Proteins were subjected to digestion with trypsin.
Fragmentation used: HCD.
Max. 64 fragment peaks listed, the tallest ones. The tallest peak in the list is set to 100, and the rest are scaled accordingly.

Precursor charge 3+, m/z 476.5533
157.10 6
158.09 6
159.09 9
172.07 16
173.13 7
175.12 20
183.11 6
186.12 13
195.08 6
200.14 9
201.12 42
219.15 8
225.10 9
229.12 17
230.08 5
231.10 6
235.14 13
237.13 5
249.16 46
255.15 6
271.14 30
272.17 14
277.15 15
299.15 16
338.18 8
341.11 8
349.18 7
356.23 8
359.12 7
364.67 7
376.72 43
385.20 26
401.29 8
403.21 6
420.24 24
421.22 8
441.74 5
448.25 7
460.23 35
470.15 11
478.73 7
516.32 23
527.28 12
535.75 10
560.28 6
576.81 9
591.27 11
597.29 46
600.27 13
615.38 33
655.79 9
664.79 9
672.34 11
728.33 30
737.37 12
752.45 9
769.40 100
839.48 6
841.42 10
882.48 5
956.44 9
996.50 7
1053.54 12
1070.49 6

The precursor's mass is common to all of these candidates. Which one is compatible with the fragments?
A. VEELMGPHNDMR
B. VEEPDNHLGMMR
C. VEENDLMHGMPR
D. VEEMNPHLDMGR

Option C.

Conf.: almost certain, 99%
Fragment ions:
| m/z | ion |
|---|---|
| 597.29 | y5 |
| 201.12 | a2 |
| 460.23 | y4 |
| 728.33 | y6 |
| 385.20 | y3-H2O |
| 175.12 | y1 |
| 229.12 | b2 |
| 299.15 | y5++ |
| 272.17 | y2 |
| 600.27 | y10++ |
| 591.27 | y10-H2O++ |
| 535.75 | y9++ |
| 841.42 | y7 |
| 655.79 | y11-H2O++ |
| 664.79 | y11++ |
| 956.44 | y8 |
| 421.22 | y7++ |
| 341.11 | int END-H2O |
| 364.67 | y6++ |
| 359.12 | int END |
| 478.73 | y8++ |
| 255.15 | y2-NH3 |
| 403.21 | y3 |
| 1070.49 | y9 |
| 158.09 | y1-NH3 |
Looks chimeric with: IYVGNLPSHVSSR, 3+, precursor 476.93. Ions: b2 277.15, y3 349.18, y4 448.25, y6 672.34, y7 769.40, y8 882.48, y10 1053.54